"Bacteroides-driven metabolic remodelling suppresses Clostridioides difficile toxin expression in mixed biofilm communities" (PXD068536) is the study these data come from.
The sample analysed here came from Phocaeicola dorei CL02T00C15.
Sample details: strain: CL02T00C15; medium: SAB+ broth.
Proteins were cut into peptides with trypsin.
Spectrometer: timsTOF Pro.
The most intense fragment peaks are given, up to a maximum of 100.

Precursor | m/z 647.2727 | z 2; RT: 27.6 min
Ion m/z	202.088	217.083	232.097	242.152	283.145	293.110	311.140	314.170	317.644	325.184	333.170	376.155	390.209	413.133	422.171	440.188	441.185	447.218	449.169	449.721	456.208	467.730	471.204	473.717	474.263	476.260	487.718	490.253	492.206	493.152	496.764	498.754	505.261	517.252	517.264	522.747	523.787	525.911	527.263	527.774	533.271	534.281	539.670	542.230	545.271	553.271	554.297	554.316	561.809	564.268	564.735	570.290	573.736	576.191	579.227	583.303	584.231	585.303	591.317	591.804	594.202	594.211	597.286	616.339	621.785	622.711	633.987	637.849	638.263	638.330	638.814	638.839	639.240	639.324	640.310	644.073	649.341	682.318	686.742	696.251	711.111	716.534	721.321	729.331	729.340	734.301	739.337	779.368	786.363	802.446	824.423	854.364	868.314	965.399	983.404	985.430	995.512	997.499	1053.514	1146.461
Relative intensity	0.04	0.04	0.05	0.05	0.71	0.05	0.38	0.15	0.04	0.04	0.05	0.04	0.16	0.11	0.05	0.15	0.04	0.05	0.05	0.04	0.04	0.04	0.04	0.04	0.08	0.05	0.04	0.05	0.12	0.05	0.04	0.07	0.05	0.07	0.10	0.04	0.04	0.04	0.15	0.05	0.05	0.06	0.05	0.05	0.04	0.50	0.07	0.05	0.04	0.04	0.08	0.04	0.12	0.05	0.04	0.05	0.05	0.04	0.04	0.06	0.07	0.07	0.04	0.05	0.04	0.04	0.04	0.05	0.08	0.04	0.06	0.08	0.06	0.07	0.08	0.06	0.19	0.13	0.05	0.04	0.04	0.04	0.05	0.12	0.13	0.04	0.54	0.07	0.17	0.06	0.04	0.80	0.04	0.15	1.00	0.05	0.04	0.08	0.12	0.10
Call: FYEN(deam)GEYTNR
How sure: near certain
Modifications: deamidation on N4; Chemical formula: C57H76N14O21; Monoisotopic mass: 1292.5309 Da; Share of listed intensity explained: 53%; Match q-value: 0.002; Observed mass: 1292.531 Da; Order taken from the database: T8-R10
Matched peaks:
283.145,a2
293.110,int. YE
311.140,b2
390.209,y3
422.171,b3-H2O
440.188,b3
492.206,y8^2+
553.271,y4
564.735,y9-H2O^2+
573.736,y9^2+
594.211,b5-H2O
638.263,parent-H2O^2+
682.318,y5
721.321,y6-H2O
739.337,y6
854.364,y7
965.399,y8-H2O
983.404,y8
1146.461,y9